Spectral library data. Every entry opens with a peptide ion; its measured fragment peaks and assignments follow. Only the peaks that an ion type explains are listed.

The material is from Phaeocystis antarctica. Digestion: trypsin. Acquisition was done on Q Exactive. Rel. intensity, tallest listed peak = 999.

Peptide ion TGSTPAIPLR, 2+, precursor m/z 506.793
74.061 173 a1+
86.097 999 imm(L/I)
112.087 52 imm(R-NH3)
131.081 42 a2+
159.076 168 b2+
175.119 292 y1+
228.098 106 b3-H2O+
246.108 43 b3+
329.145 62 b4-H2O+
333.719 113 y6++
368.228 82 y3-NH3+
385.256 284 y3+
569.373 65 y5+
666.429 315 y6+
Certainty: confident

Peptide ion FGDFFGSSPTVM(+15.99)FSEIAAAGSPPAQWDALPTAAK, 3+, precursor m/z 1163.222
266.148 60 internal PPA
270.144 63 internal PTA
289.185 55 y3+
297.154 47 internal PAQ
320.121 194 b3+
341.179 49 internal PTAA
394.205 210 internal PPAQ
439.195 130 a4+
467.190 113 b4+
487.285 822 y5+
600.365 53 y6+
614.258 176 b5+
671.294 46 b6+
671.404 191 y7+
683.357 966 y13++
695.307 202 internal PPAQWD
726.873 43 y14++
740.298 44 b7-H2O+
758.312 51 b7+
786.426 107 y8+
827.334 110 b8-H2O+
845.335 97 b8+
972.516 181 y9+
1124.494 124 b11-H2O+
1142.508 154 b11+
1171.606 52 y11+
1268.665 229 y12+
1271.524 50 b12-H2O+
1289.533 111 b12+
1365.708 999 y13+
1436.617 43 b13+
1452.733 49 y14+
1509.769 430 y15+
1580.791 52 y16+
1651.853 53 y17+
1652.720 142 b15+
Certainty: confident

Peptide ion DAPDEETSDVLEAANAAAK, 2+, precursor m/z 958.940
141.102 63 internal AP-CO
147.113 258 y1+
159.076 100 a2+
169.097 82 internal AP
185.092 113 internal PD-CO
213.086 999 internal PD
218.149 248 y2+
231.096 70 internal ET
245.077 75 internal DE
257.124 83 internal AAN
259.092 102 internal EE
289.186 266 y3+
324.120 189 internal PDE-H2O
328.162 66 internal AANA
342.129 954 internal PDE
360.225 218 y4+
374.118 98 internal DEE
471.172 791 internal PDEE
474.268 449 y5+
528.191 100 b5+
545.302 375 y6+
572.219 262 internal PDEET
616.343 601 y7+
745.381 642 y8+
758.281 88 b7+
856.900 297 y17-H2O++
858.471 886 y9+
865.905 338 y17++
1072.561 457 y11+
1159.592 649 y12+
1260.645 879 y13+
1389.677 411 y14+
1518.742 125 y15+
1633.762 117 y16+
Certainty: confident